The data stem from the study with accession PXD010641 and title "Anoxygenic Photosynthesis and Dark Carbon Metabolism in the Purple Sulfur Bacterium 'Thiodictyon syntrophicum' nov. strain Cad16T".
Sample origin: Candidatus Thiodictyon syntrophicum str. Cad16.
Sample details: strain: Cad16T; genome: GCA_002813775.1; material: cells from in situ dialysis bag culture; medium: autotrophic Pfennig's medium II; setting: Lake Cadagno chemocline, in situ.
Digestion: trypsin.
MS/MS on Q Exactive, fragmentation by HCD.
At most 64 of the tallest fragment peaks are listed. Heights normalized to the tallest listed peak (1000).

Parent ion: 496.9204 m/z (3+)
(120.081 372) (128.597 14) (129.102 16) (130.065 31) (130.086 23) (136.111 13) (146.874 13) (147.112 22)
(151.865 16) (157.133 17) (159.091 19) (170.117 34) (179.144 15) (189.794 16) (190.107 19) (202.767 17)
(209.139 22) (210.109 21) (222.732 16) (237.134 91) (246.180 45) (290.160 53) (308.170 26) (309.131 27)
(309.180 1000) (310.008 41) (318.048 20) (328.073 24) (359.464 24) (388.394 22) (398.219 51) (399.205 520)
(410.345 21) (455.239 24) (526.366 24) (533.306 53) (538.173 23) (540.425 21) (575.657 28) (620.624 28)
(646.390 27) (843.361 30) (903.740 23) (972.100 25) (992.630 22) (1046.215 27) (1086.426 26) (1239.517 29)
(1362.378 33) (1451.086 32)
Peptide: HVAFSGDEIWTVK
Est. probability: 99%
Elemental formula: C69H101N17O20; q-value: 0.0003; Protein: Dissimilatory-type sulfite reductase subunit beta (THSYN_22540, A0A2K8UED0); Organism: Candidatus Thiodictyon; Stretches of unproven order: H1-V2, S5-E8, W10-T11
Matched peaks: 147.112 -> y1+ | 246.180 -> y2+ | 533.306 -> y4+ | 646.390 -> y5+ | 237.134 -> b2+ | 308.170 -> b3+ | 455.239 -> b4+ | 843.361 -> b8+ | 129.102 -> y1-H2O+ | 130.086 -> y1-NH3+ | 290.160 -> b3-H2O+ | 209.139 -> a2+ | 120.081 -> immonium F | 159.091 -> immonium W